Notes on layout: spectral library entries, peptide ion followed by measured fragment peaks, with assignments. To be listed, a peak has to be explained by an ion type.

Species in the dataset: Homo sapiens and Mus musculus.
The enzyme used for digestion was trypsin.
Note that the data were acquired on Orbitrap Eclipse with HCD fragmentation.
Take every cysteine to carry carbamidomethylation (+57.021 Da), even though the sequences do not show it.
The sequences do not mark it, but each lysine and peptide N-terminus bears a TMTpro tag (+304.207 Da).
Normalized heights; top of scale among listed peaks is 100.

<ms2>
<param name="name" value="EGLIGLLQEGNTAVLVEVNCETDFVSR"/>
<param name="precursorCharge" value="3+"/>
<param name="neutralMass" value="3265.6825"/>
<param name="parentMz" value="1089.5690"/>
<m_z>120.080 171.113 175.119 185.165 198.087 201.123 213.160 216.098 229.118 242.150 245.125 255.109 258.108 262.151 273.119 275.080 284.196 361.219 434.257 491.279 506.154 508.288 576.367 604.363 623.315 689.451 717.446 724.362 774.468 853.406 859.557 887.552 972.642 1000.636 1013.436 1127.478 1128.695 1226.546 1257.738 1337.577 1355.589 1436.648 1454.660 1567.741 1666.805 1737.850</m_z>
<intensity>5 4 16 9 4 4 9 9 7 12 5 7 10 16 5 7 6 6 13 18 4 46 20 63 8 4 52 10 100 7 16 83 5 38 14 19 16 18 9 6 27 4 14 19 9 4</intensity>
<assignment>"Imm-F" "int GL" "y1" "int VL-CO" "int NT-H2O" "int VE-CO" "int VL" "int NT" "int VE" "int LQ" "y2-NH3" "int GNT-H2O" "int QE" "y2" "int GNT" "int NC" "int GLI" "y3" "b1" "b2" "int CETD" "y4" "a3" "b3" "y5" "a4" "b4" "y6" "b5" "y7" "a6" "b6" "a7" "b7" "y8" "y9" "b8" "y10" "b9" "y11-H2O" "y11" "y12-H2O" "y12" "y13" "y14" "y15"</assignment>
</ms2>
Certainty: 0.99

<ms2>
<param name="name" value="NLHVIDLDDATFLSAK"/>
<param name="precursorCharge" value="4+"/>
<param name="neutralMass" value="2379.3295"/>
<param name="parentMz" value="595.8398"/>
<m_z>120.081 305.214 335.204 384.738 419.257 451.320 498.794 522.357 532.342 609.389 612.849 669.401 670.362 768.469</m_z>
<intensity>54 12 18 10 7 100 12 14 13 16 4 7 5 4</intensity>
<assignment>"Imm-F" "tag ion" "b3^2" "b4^2" "b1" "y1" "b6^2" "y2" "b2" "y3" "b8^2" "b3" "b9^2" "b4"</assignment>
</ms2>
Certainty: 0.99

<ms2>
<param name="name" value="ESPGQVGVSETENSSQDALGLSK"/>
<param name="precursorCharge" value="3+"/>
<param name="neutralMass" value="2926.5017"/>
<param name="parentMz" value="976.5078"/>
<m_z>199.071 202.082 203.102 213.087 216.098 217.082 226.082 231.097 244.093 283.140 300.119 305.214 313.114 315.130 318.130 331.125 345.140 382.208 406.262 434.257 451.320 493.294 503.278 521.289 538.352 651.436 675.363 708.457 775.426 803.421 821.541 874.495 892.577 902.489 942.485 959.511 1007.604 1030.585 1058.579 1145.612 1274.654</m_z>
<intensity>6 8 5 6 6 8 6 9 9 14 11 20 5 8 6 10 5 5 9 60 45 9 9 74 78 17 21 76 27 100 22 12 13 47 5 58 7 18 38 12 11</intensity>
<assignment>"int SE-H2O" "int NS" "int ET-CO" "int ET-H2O" "int SQ" "int SE" "int EN-H2O" "int ET" "int EN" "int PGQ" "int SET-H2O" "tag ion" "int ENS-H2O" "int QDA" "int SET" "int ENS" "int TEN" "int PGQV" "a1" "b1" "y1" "a2" "b2-H2O" "b2" "y2" "y3" "b4" "y4" "a5" "b5" "y5" "a6" "y6" "b6" "b7-NH3" "b7" "y7" "a8" "b8" "b9" "b10"</assignment>
</ms2>
Certainty: 0.99

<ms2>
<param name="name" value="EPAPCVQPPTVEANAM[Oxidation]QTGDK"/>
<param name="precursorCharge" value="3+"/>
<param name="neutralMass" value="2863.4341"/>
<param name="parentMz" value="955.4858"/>
<m_z>169.097 171.113 181.097 195.113 199.108 230.096 258.091 266.150 278.150 296.161 305.214 357.159 395.229 406.262 427.219 434.257 451.320 485.218 524.272 531.310 566.347 574.352 595.309 602.347 623.368 653.308 724.416 831.436 835.448 852.474 859.430 930.503 935.511 958.498 1006.548 1058.562 1086.556 1120.592</m_z>
<intensity>4 4 8 6 6 12 23 10 11 15 13 12 12 14 5 81 30 10 19 11 7 26 8 100 24 6 20 10 6 9 24 9 7 17 6 5 26 5</intensity>
<assignment>"int PA" "int PT-CO" "int PT-H2O" "int PP" "int PT" "int PC-CO" "int PC" "int PAP" "int PPT-H2O" "int PPT" "tag ion" "int PCV" "int PPTV" "a1" "int PTVE" "b1" "y1" "int PCVQ" "int PPTVE" "b2" "y2" "a3" "int PPTVEA" "b3" "y3" "int PAPCVQ" "y4" "a5" "y5-NH3" "y5" "b5" "a6" "y6-CH4SO" "b6" "y7-CH4SO" "a7" "b7" "y8-CH4SO"</assignment>
</ms2>
Certainty: 0.99